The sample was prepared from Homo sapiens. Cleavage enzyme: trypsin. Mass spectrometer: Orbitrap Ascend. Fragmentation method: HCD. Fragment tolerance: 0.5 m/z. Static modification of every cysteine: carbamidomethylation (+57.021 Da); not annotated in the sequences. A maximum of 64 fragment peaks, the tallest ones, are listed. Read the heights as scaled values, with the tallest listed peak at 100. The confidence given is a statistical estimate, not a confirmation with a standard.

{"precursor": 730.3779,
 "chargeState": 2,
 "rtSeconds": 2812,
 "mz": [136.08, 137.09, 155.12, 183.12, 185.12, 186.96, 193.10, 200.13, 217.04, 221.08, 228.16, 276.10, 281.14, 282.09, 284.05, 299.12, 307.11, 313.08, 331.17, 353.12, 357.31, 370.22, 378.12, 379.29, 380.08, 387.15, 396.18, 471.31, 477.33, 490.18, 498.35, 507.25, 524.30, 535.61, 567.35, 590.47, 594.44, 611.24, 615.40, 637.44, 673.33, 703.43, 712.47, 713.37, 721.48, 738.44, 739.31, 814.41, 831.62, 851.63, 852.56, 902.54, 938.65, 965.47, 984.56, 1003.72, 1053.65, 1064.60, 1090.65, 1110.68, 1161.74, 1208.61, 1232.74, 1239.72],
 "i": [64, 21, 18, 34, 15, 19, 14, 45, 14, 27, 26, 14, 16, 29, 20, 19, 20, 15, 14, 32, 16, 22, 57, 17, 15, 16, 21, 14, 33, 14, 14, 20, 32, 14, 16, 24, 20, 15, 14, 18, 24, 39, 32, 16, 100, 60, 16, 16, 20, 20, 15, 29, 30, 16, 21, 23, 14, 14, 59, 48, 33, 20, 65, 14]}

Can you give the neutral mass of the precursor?
1458.741 Da [(m/z − 1.00728) × 2].

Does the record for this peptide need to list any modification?
Yes. What should be reported: a heavy SILAC label on K13.

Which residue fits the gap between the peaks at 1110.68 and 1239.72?
The spacing of 129.04 matches glutamate (E), whose residue mass is 129.04.

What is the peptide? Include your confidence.
1. YGEGDSLTLQQLK[+8.0142] (prob. 0.99)

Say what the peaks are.
721.48 → precursor-H2O^2+
738.44 → y6
1110.68 → y10
524.30 → y4
938.65 → y8
221.08 → b2
396.18 → y3
507.25 → y4-NH3
851.63 → y7
637.44 → y5
155.12 → y1
739.31 → y6 M+1
1064.60 → b10
1053.65 → y9
193.10 → a2
1239.72 → y11

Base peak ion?
m/z 721.48 is due to precursor-H2O^2+, that is, the whole peptide after loss of water.

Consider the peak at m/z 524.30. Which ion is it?
The signal at m/z 524.30 corresponds to y4, namely the last 4 residues (QQLK), charge 1+.

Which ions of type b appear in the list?
b2 and b10.